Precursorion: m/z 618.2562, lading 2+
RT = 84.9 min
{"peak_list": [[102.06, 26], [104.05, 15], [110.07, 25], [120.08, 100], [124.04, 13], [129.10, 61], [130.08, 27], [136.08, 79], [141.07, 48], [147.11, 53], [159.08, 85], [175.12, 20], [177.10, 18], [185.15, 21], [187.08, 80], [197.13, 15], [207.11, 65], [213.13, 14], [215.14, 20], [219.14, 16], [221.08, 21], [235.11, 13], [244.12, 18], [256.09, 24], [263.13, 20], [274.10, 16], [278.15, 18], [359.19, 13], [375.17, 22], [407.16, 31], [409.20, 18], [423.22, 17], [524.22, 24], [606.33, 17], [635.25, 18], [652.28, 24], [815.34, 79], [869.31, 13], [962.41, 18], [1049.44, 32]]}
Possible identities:
#1 GESFYQDMMK (high, 99%)
Modifications: none
Formula: C53H78N12O18S2
Monoisotopic mass: 1234.4998 Da
Share of listed intensity explained: 63%
Order taken from the database: G1-E2
Peaks accounted for: immonium F = 120.08; a2+ = 159.08; immonium Y = 136.08; y6+ = 815.34; int SF-CO = 207.11; y1-H2O+ = 129.10; y1+ = 147.11; y8+ = 1049.44; int YQD = 407.16; immonium E = 102.06; y4+ = 524.22; y5+ = 652.28; b3-H2O+ = 256.09; y2+ = 278.15; y5-NH3+ = 635.25; y3+ = 409.20; y7+ = 962.41; b3+ = 274.10; immonium M = 104.05; int SF = 235.11

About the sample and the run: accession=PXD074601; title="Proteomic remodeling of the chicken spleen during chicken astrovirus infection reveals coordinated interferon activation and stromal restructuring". Sample source (organism): Gallus gallus. Recorded for this sample: strain: specific-pathogen-free White Leghorn; material: spleen; time: 4 days post-infection. Proteins were proteolysed with trypsin. Data acquired on Q Exactive.